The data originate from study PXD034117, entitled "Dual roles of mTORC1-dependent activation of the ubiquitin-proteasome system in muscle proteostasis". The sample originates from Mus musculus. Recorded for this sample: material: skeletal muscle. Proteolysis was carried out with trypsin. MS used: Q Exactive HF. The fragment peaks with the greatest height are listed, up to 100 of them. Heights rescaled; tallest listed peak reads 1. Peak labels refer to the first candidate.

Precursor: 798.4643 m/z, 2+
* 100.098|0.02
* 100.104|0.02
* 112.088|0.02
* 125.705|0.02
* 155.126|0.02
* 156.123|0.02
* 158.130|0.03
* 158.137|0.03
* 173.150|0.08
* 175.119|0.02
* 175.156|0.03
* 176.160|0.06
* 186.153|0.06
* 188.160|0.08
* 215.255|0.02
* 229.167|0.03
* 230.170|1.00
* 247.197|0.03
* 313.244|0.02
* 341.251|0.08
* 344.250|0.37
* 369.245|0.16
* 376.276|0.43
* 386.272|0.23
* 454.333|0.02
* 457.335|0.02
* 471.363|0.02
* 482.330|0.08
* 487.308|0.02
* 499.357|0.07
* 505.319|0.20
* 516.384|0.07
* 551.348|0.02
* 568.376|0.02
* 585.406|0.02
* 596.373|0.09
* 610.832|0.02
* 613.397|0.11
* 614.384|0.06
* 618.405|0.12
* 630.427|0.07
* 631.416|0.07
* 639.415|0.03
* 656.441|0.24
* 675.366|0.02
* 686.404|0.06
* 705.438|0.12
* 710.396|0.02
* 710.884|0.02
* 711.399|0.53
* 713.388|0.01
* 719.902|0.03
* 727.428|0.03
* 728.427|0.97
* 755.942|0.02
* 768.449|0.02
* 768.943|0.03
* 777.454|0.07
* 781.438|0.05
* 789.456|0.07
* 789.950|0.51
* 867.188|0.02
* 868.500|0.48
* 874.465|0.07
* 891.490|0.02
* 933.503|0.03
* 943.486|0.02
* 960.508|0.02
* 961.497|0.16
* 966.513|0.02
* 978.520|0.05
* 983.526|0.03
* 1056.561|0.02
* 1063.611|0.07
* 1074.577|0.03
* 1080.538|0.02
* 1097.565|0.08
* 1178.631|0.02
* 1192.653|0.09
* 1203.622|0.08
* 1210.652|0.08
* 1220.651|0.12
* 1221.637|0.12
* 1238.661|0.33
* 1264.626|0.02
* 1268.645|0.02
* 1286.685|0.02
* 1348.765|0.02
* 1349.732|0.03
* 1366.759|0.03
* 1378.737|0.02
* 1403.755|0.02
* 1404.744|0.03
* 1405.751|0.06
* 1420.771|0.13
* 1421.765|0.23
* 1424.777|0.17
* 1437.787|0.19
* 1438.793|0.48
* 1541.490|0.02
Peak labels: y1 +K[TMT6plex] at 376.276, y2 +E at 505.319, y3 +I at 618.405, y4 +S at 705.438, y5 +Y at 868.500, y6 +D at 983.526, y7 +N at 1097.565, y8 +L at 1210.652, b1 +[TMT6plex]-R at 386.272, b2 +L at 499.357, b3 +N at 613.397, b4 +D at 728.427, b5 +Y at 891.490, b6 +S at 978.520, b8 +IE at 1220.651, b8(2+) at 610.832, y2-H2O at 487.308, y7-NH3 at 1080.538, y8-H2O at 1192.653, b2-NH3 at 482.330, b3-NH3 at 596.373, b4-NH3 at 711.399, b5-NH3 at 874.465, b6-H2O at 960.508, b6-NH3 at 961.497, b7-NH3 at 1074.577, b8-NH3 at 1203.622, a2 at 471.363, a3 at 585.406, parent-H2O(2+) at 789.456, parent-NH3(2+) at 789.950, Imm-R-NH3 at 112.088, whole tag at 230.170
Sequence: [TMT6plex]-RLNDYSIEK[TMT6plex] [99%]
Modified residues: a TMT 6/10/11-plex tag on the N-terminus and a TMT 6/10/11-plex tag on K9 | Chemical formula: C65[13C]8H120N16[15N]2O21 | Cleavages seen: 8 of 8 | Source protein: Titin (Ttn, A2ASS6) | Residues: 8761-8769 | Measured neutral mass: 1594.914 Da | Order taken from the database: none